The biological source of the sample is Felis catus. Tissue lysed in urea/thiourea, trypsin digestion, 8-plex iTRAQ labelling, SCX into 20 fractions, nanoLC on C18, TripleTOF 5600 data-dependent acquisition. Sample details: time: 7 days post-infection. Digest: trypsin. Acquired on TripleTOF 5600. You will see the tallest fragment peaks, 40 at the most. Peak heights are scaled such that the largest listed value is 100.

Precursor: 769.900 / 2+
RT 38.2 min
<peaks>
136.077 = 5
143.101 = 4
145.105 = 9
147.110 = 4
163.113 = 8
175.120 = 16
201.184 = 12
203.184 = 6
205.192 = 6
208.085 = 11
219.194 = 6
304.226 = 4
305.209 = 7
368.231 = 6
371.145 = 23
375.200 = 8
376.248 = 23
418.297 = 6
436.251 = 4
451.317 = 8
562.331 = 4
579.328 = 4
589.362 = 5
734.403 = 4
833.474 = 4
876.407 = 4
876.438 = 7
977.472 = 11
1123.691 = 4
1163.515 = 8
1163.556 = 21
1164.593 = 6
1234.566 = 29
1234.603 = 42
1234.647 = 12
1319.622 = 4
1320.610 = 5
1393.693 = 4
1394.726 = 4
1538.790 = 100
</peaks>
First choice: (itraq8)-AWTAVMAEAER 0.99
Theoretical neutral mass: 1537.7866 Da
Matched intensity: 45%
Bond coverage: 7 of 10
From protein: Protein kinase C and casein kinase substrate in neurons 2 (PACSIN2, A0ABI7Y6R8)
Organism: Felis catus
Stretches of unproven order: M6-E8, A9-E10
Ions assigned:
<peaks>
136.077 = 5 unknown
143.101 = 4 unknown
145.105 = 9 unknown
147.110 = 4 unknown
163.113 = 8 unknown
175.120 = 16 y1
201.184 = 12 unknown
203.184 = 6 unknown
205.192 = 6 unknown
208.085 = 11 unknown
219.194 = 6 unknown
304.226 = 4 unknown
305.209 = 7 unknown
368.231 = 6 unknown
371.145 = 23 unknown
375.200 = 8 y3
376.248 = 23 b1
418.297 = 6 unknown
436.251 = 4 unknown
451.317 = 8 unknown
562.331 = 4 b2
579.328 = 4 unknown
589.362 = 5 unknown
734.403 = 4 b4
833.474 = 4 b5
876.407 = 4 unknown
876.438 = 7 y8
977.472 = 11 y9
1123.691 = 4 unknown
1163.515 = 8 unknown
1163.556 = 21 y10
1164.593 = 6 b8
1234.566 = 29 unknown
1234.603 = 42 unknown
1234.647 = 12 unknown
1319.622 = 4 unknown
1320.610 = 5 unknown
1393.693 = 4 unknown
1394.726 = 4 unknown
1538.790 = 100 prec
</peaks>